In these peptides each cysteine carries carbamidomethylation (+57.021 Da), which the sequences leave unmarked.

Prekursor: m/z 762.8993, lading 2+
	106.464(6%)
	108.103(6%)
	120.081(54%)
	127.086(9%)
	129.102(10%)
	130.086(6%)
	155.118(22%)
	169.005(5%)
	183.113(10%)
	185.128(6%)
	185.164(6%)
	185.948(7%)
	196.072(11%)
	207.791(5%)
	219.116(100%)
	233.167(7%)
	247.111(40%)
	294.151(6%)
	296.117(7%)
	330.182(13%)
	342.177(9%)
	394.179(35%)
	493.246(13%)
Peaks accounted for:
y2 +M(+15.99)K: 294.151
y4 +AQ: 493.246
b2 +M(+15.99)V: 247.111
b3 +F: 394.179
y1-H2O: 129.102
y1-NH3: 130.086
b2-CH4SO: 183.113
b3-CH4SO: 330.182
a2: 219.116
int(IA): 185.128
int(INN): 342.177
imm. F: 120.081
Candidate sequences:
1. M(+15.99)VFINNIALAQM(+15.99)K - probable, 90%
Modified residues: oxidation on M1 and oxidation on M12 | Molecular formula: C67H113N17O19S2 | Calculated mass: 1523.7840 Da | Explained intensity: 77% | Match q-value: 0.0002 | Protein match: Leucine-rich PPR motif-containing protein, mitochondrial (Lrpprc, Q6PB66) | Order not shown by the fragments: M1-V2, I4-L9, A10-Q11, M12-K13

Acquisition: Sample: Mus musculus. Sample conditions: material: heart mitochondria; extract: digitonin, BN-PAGE gel slices. For digestion, trypsin was used. Mass spectrometer: Q Exactive. Where isotope peaks gave a fragment's charge, it was converted to its singly charged m/z.